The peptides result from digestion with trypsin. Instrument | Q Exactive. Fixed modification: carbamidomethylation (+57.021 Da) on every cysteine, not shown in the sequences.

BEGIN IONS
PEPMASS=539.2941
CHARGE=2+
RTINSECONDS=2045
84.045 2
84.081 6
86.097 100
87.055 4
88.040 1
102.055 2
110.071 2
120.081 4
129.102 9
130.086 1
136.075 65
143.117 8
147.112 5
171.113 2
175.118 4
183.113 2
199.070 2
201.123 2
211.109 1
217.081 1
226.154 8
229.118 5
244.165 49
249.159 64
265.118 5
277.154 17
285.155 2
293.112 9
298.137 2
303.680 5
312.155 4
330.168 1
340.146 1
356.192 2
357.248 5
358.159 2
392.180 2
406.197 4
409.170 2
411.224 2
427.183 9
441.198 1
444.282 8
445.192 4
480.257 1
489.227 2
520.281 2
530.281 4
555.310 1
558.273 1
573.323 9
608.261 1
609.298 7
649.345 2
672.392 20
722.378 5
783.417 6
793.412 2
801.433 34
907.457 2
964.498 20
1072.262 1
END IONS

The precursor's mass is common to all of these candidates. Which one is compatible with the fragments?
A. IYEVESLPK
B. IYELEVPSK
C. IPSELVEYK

Candidate A.

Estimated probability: 0.99
Ions assigned: 84.045 -> E-H2O immonium, 84.081 -> K-NH3 immonium, 86.097 -> L/I immonium, 102.055 -> E immonium, 129.102 -> y1-H2O, 130.086 -> y1-NH3, 136.075 -> Y immonium, 147.112 -> y1, 183.113 -> SL-H2O internal, 199.070 -> ES-H2O internal, 201.123 -> SL internal, 211.109 -> EV-H2O internal, 217.081 -> ES internal, 226.154 -> y2-H2O, 229.118 -> EV internal, 244.165 -> y2, 249.159 -> a2, 265.118 -> YE-CO internal, 277.154 -> b2, 293.112 -> YE internal, 312.155 -> ESL-H2O internal, 330.168 -> ESL internal, 357.248 -> y3, 358.159 -> EVE internal, 392.180 -> YEV internal, 406.197 -> b3, 444.282 -> y4, 445.192 -> EVES internal, 555.310 -> y5-H2O, 573.323 -> y5, 672.392 -> y6, 783.417 -> y7-H2O, 801.433 -> y7, 964.498 -> y8